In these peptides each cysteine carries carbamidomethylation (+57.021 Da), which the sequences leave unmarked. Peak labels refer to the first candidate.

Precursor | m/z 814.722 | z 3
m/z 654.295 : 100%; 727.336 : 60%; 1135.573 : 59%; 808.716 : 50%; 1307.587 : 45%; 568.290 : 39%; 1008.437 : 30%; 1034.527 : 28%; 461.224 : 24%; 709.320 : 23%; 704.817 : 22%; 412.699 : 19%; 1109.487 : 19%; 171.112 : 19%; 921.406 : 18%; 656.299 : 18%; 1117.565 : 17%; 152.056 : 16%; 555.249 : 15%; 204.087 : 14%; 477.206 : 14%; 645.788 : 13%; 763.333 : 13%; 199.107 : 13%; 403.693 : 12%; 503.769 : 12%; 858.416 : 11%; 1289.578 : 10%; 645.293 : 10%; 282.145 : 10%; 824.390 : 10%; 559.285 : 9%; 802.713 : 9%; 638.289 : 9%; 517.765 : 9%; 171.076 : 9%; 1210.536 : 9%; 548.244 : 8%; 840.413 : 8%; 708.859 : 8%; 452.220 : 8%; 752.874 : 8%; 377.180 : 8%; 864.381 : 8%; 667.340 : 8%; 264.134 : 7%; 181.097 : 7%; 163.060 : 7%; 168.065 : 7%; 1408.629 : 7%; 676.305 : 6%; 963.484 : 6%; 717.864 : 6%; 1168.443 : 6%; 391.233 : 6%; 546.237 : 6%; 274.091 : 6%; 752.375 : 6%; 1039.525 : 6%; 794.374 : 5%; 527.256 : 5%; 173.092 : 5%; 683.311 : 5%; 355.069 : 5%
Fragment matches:
| m/z | ion |
|---|---|
| 654.295 | y13²⁺ |
| 727.336 | b8 |
| 1135.573 | b12 |
| 808.716 | p-H2O³⁺ |
| 1307.587 | y13 |
| 568.290 | b12²⁺ |
| 1008.437 | y10 |
| 1034.527 | b11 |
| 461.224 | b10²⁺ |
| 709.320 | b8-H2O |
| 704.817 | y14²⁺ |
| 412.699 | b9²⁺ |
| 1109.487 | y11 |
| 171.112 | int. TP-CO |
| 921.406 | y9 |
| 656.299 | b7 |
| 1117.565 | b12-H2O |
| 555.249 | b6 |
| 477.206 | y4 |
| 645.788 | y13-NH3²⁺ |
| 763.333 | y7 |
| 199.107 | int. TP |
| 403.693 | b9-H2O²⁺ |
| 858.416 | y17²⁺ |
| 1289.578 | y13-H2O |
| 645.293 | y13-H2O²⁺ |
| 824.390 | b9 |
| 559.285 | b12-H2O²⁺ |
| 638.289 | b7-H2O |
| 517.765 | b11²⁺ |
| 1210.536 | y12 |
| 548.244 | y5 |
| 840.413 | b18²⁺ |
| 708.859 | b15-H2O²⁺ |
| 452.220 | b10-H2O²⁺ |
| 752.874 | b16-H2O²⁺ M+1 |
| 864.381 | y8 |
| 667.340 | b14²⁺ |
| 181.097 | int. TP-H2O |
| 1408.629 | y14 |
| 676.305 | y6 |
| 717.864 | b15²⁺ |
| 546.237 | y11-H2O²⁺ |
| 752.375 | b16-H2O²⁺ |
| 527.256 | a6 |
| 173.092 | b2 |
Top candidate: ATGSTHTAPPITPTTSGTSQAHSSF
Match confidence: 99%
Alternatives: none
Modified residues: none
Monoisotopic mass: 2441.1459 Da
Bonds covered: 17 of 24
Specificity: one end was not made by the enzyme

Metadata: Tissue samples come in paired C and N pieces from nine donors (G2–G10), possibly cancer and adjacent normal tissue. Plasma and RB samples were processed in triplicate with additional pretreatment variants (SMSC, RPR). Proteins were cut into peptides with trypsin. Fragmentation was done with HCD.